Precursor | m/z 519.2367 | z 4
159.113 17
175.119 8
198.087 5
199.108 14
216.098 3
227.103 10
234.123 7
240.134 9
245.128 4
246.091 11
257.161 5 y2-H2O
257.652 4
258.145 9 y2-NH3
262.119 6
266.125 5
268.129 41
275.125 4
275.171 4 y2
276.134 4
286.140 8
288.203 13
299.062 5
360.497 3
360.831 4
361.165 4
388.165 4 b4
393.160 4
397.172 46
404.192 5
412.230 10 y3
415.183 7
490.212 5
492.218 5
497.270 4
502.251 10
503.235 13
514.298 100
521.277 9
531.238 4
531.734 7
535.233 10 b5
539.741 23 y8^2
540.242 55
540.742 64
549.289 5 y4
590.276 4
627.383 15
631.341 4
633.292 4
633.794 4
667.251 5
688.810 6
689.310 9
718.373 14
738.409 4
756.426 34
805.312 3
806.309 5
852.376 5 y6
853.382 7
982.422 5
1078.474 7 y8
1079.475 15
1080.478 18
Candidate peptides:
1. AAMNFFQSVPEC(pam)EHHQK | 0.40

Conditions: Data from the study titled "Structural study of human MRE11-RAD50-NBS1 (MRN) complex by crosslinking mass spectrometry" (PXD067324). Origin (species): Homo sapiens. Recorded for this sample: material: purified recombinant MRN complex with ATM and DNA; strain: Expi293F (expression host); treatment: BS3 crosslinking with 80 bp dsDNA, ATP and ATM; extract: in-gel trypsin digest. The proteins were cleaved with trypsin. Which instrument? Orbitrap Exploris 480. Fragments with a clear isotope pattern were recalculated as singly charged ions.